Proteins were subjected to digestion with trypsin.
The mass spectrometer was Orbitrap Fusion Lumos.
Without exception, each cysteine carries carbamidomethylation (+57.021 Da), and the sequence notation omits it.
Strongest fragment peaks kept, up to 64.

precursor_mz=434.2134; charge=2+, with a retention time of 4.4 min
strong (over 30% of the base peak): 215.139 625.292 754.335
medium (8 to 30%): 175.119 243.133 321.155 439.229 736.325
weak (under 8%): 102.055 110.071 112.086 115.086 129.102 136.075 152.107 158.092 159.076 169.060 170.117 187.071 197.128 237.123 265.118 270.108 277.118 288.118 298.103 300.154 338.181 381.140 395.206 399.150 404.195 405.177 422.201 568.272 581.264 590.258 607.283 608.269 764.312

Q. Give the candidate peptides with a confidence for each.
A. LEGETYR (near certain)

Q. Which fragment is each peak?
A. 102.055 -> immonium E | 112.086 -> immonium R-17 | 136.075 -> immonium Y | 158.092 -> y1-17 | 159.076 -> internal EG-28 | 169.060 -> internal EG-18 | 175.119 -> y1 | 187.071 -> internal EG | 215.139 -> a2 | 237.123 -> internal TY-28 | 243.133 -> b2 | 265.118 -> internal TY | 270.108 -> internal GET-18 | 288.118 -> internal GET | 300.154 -> b3 | 321.155 -> y2-17 | 338.181 -> y2 | 422.201 -> y3-17 | 439.229 -> y3 | 568.272 -> y4 | 607.283 -> y5-18 | 608.269 -> y5-17 | 625.292 -> y5 | 736.325 -> y6-18 | 754.335 -> y6

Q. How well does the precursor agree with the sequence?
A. The expected m/z is 434.2140, making the error -1.3 ppm.